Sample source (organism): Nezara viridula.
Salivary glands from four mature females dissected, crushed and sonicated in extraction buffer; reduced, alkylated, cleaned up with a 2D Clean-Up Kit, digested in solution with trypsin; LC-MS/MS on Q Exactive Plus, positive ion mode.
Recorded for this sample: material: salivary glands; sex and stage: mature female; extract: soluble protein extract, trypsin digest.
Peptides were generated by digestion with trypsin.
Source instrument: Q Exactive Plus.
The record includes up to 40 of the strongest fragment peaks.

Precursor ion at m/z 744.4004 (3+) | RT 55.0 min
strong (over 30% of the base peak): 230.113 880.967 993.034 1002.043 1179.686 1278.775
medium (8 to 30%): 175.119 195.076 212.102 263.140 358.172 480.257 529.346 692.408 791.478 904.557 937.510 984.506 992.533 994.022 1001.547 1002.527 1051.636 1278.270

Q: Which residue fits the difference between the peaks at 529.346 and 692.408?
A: The peaks are 163.062 apart, matching tyrosine (Y) with residue mass 163.063.

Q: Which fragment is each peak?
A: y1 (175.119), y4 (529.346), y5 (692.408), y6 (791.478), y7 (904.557), y8 (1051.636), y9 (1179.686), y14^2 (880.967), y15^2 (937.510), y16^2 (1001.547), b2 (230.113), b3 (358.172), y16-H2O^2 (992.533), y16-NH3^2 (993.034), b2-H2O (212.102), internal-VY (263.140), y16^2 13C (1002.043)

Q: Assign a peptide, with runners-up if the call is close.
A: TQQLTDEHVQFLVYQILR
Estimated probability: 99%

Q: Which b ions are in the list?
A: b2 and b3.

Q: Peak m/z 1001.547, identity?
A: Peak at m/z 1001.547, assigned y16^2: the last 16 residues (QLTDEHVQFLVYQILR), charge 2+.